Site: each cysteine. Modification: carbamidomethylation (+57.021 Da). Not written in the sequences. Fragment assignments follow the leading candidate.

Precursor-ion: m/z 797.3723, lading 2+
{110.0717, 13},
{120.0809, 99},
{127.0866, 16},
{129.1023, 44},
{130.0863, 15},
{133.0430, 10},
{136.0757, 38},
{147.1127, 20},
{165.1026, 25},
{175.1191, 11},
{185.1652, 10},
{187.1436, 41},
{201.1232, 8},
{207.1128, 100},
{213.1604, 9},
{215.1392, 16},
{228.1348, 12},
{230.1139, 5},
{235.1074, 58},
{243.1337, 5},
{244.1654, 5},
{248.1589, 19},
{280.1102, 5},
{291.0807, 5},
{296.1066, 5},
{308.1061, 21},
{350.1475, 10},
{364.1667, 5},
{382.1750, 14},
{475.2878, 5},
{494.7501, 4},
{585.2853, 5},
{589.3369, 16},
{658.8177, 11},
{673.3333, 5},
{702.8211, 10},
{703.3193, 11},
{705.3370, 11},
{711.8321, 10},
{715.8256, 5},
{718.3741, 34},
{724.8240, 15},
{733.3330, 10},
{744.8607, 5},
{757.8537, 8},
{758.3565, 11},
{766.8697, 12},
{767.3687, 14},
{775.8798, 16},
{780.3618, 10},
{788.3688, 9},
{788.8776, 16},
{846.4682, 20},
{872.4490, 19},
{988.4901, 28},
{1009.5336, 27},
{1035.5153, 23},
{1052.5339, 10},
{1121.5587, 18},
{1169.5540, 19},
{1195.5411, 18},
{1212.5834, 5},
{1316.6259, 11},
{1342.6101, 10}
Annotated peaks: no ion series assigned
First choice: unidentified

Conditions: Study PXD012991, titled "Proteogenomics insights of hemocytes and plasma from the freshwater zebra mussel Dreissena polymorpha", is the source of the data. The specimen is from Dreissena polymorpha. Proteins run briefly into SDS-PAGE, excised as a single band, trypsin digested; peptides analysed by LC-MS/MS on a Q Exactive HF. Protease: trypsin.